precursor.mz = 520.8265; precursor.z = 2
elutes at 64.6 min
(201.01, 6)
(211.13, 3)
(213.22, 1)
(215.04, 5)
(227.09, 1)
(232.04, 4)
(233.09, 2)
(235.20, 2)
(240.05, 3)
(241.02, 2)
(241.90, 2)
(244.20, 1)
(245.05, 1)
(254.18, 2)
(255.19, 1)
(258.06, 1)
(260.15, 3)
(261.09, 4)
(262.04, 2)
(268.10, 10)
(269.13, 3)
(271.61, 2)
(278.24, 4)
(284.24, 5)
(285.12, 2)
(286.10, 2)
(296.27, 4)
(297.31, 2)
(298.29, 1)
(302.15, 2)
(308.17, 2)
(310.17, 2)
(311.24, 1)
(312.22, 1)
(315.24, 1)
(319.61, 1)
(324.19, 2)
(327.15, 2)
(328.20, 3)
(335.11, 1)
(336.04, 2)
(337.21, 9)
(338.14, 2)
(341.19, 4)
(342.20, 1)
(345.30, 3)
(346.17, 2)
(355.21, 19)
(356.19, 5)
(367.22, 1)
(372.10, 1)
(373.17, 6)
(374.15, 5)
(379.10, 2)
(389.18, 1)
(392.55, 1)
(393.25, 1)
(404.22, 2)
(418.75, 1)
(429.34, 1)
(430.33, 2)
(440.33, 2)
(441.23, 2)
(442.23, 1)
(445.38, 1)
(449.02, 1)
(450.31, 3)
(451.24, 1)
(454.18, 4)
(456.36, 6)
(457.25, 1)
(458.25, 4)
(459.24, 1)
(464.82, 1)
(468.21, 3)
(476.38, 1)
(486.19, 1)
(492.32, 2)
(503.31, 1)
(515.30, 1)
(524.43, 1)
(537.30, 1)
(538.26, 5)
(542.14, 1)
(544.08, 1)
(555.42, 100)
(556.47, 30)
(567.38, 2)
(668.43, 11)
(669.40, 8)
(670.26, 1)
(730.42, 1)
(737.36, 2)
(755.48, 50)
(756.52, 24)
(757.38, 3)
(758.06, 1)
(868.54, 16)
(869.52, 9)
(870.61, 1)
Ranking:
* ATISLPIIGR (very high)
PTMs: none; Formula: C47H85N13O13; Calculated mass: 1039.6390 Da; Intensity explained: 64%; Cleavages seen: 6 of 9; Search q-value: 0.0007; Residues whose order the peaks leave open: A1-T2, G9-R10
Identified fragments: y(2)-NH3 at 215.04; y(2) at 232.04; b(3)-H2O at 268.10; y(5)++ at 278.24; y(3)-NH3 at 328.20; b(4)-H2O at 355.21; b(4) at 373.17; y(4)-H2O at 440.33; y(4) at 458.25; y(4) isotope at 459.24; b(5)-H2O at 468.21; y(5)-NH3 at 538.26; y(5) at 555.42; y(5) isotope at 556.47; y(6) at 668.43; y(7)-H2O at 737.36; y(7) at 755.48; y(7) isotope at 756.52; y(8) at 868.54; y(8) isotope at 869.52

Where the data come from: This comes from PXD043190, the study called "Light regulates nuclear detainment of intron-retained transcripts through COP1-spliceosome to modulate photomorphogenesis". The material is from Arabidopsis thaliana. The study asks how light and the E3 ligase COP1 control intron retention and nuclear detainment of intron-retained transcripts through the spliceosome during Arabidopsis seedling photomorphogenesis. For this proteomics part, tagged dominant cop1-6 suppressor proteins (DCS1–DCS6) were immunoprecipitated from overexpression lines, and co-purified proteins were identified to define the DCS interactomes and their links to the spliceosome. The sample: genotype: DCS6 overexpression (YFP tag); treatment: immunoprecipitation bait DCS6 (YFP tag). Digestion: trypsin. Peptides were fragmented with HCD and the spectra were recorded on Orbitrap Fusion. Fragments were measured at unit resolution, so match them within 0.5 m/z.